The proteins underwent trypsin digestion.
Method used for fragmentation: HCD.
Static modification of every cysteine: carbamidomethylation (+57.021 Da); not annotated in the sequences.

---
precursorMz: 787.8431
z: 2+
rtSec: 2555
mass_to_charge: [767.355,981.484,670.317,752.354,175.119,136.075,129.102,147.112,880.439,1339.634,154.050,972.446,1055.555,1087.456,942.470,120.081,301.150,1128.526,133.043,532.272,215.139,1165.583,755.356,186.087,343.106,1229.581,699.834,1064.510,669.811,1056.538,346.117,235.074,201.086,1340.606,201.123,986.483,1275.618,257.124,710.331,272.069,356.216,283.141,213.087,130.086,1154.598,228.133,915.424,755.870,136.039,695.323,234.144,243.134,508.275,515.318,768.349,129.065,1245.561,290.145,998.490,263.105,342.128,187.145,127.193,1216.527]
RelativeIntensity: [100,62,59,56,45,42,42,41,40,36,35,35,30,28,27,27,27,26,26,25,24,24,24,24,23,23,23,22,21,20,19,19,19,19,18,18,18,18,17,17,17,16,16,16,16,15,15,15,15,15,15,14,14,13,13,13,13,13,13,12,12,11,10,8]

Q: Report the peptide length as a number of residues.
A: The peptide is 14 residues long.

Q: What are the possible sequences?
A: ANCTM[+15.9949]TLGSDDFVK
Chance of being right: 0.99

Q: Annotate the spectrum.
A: Imm-F at 120.081; y1-H2O at 129.102; y1-NH3 at 130.086; Imm-C(cam) at 133.043; y1 at 147.112; b2 at 186.087; b3 at 346.117; y4 at 508.275; y6 at 710.331; y7 at 767.355; y8 at 880.439; y9 at 981.484; y10 at 1128.526

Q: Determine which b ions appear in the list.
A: b2 and b3.